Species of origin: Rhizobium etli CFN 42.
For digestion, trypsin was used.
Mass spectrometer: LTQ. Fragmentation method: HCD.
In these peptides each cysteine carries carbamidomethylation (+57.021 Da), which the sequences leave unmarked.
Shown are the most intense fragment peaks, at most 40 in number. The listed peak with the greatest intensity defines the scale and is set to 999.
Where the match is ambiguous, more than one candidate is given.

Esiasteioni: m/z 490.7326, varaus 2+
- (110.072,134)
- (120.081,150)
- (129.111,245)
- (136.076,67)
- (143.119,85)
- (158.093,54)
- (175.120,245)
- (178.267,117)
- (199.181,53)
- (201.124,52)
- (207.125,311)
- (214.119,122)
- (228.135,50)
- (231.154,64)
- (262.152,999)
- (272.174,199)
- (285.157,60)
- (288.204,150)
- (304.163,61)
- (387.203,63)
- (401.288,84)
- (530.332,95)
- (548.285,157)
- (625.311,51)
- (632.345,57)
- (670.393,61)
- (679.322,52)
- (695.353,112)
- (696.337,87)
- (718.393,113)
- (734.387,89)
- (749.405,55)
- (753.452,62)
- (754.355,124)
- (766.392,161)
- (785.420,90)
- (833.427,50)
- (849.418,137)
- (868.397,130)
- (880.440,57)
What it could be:
* MDGM(ox)ELLR 75%
* M(ox)DGMELLR 25%
Protein's organism: Rhizobium etli
Precursor neutral mass: 979.451 Da
Interpreted peaks, assuming the first: 175.12 -> y1 | 288.20 -> y2 | 849.42 -> y7 | 530.33 -> y4 | 785.42 -> y7-CH4SO | 734.39 -> y6 | 401.29 -> y3 | 670.39 -> y6-CH4SO | 158.09 -> y1-NH3
Probable co-eluting peptide: VNAFFEPR, charge 2, m/z 490.25; its peaks: 214.12 -> b2 | 272.17 -> y2 | 285.16 -> b3 | 548.29 -> y4 | 695.35 -> y5 | 766.39 -> y6 | 880.44 -> y7